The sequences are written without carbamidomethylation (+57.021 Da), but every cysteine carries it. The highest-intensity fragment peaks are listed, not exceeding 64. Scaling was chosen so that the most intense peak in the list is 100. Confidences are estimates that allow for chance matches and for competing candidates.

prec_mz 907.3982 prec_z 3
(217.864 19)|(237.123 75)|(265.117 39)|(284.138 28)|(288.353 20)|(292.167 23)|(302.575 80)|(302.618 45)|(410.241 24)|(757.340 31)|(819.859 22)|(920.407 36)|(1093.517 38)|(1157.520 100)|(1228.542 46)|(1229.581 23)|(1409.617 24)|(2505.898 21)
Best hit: TYYYKEENGYGGDFIYDHAEGTK
Posterior probability: 0.60
Peak labels:
| m/z | ion |
|---|---|
| 757.340 | y7 |
| 920.407 | y8 +Y |
| 1409.617 | y13 |
| 1228.542 | y21²⁺ |
| 265.117 | b2 +TY |
| 237.123 | a2 |

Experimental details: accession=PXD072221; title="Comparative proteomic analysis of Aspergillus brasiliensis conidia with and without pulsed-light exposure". The sample was taken from Aspergillus brasiliensis CBS 101740. The sample: strain: CBS 101740; material: conidia; treatment: untreated control; dose: 0 J/cm2. Protease used: trypsin. Mass spectrometer: Q Exactive HF.